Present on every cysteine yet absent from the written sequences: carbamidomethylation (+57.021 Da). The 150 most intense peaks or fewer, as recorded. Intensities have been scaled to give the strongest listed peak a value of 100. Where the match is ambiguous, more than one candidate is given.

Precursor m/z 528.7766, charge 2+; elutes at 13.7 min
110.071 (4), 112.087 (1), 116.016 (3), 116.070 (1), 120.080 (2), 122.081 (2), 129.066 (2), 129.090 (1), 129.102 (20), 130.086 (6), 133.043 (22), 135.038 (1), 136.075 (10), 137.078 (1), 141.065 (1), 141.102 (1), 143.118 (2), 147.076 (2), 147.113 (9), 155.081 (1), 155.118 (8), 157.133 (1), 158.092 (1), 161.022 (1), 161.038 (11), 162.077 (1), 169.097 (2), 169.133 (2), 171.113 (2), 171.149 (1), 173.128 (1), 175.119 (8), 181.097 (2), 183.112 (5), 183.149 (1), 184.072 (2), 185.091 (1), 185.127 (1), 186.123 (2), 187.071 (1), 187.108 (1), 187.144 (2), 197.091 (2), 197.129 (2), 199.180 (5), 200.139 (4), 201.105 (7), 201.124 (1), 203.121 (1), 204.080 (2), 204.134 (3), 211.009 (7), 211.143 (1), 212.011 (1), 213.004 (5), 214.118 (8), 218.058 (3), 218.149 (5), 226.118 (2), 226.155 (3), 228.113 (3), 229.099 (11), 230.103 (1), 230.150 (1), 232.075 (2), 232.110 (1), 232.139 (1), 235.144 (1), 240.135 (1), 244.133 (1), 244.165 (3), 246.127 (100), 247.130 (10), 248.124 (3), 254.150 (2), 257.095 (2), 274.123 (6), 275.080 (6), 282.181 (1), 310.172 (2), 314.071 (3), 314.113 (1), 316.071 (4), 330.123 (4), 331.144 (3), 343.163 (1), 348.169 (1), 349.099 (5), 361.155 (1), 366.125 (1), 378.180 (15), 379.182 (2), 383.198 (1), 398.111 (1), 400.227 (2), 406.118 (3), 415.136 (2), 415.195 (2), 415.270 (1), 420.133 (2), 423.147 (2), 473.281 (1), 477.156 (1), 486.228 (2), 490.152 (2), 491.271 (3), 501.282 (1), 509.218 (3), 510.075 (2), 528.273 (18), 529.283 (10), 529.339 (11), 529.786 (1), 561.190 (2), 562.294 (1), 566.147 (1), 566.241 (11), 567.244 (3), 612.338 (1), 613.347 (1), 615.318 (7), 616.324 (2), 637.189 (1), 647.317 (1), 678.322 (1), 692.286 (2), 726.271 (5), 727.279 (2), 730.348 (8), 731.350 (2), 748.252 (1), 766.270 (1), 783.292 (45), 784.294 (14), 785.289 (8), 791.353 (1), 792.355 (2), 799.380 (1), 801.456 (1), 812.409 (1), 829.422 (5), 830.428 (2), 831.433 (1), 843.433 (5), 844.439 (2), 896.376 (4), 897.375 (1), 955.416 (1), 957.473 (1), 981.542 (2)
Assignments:
- imm R-NH3, 112.087
- y1-NH3, 158.092
- y1, 175.119
- a2, 186.123
- b2-NH3, 197.091
- b2, 214.118
- b3-NH3, 310.172
- y3-NH3, 383.198
- y3, 400.227
- y4, 501.282
- y6, 615.318
- y6 13C, 616.324
- y7, 730.348
- y7 13C, 731.350
- y8, 843.433
- y8 13C, 844.439
- y9, 957.473
First choice: VNIN[Deamidated]GGTPQR
How sure: high
Formula: C43H73N15O16 | Theoretical neutral mass: 1055.5360 Da | Intensity explained: 9% | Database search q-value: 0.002 | Neutral mass: 1055.539 Da

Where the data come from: Conditions of this sample: organism: human gut metagenome; material: feces (ex vivo cultured gut microbiota). The sample was digested using trypsin. Instrument: Orbitrap Exploris 480 (fragmentation by HCD).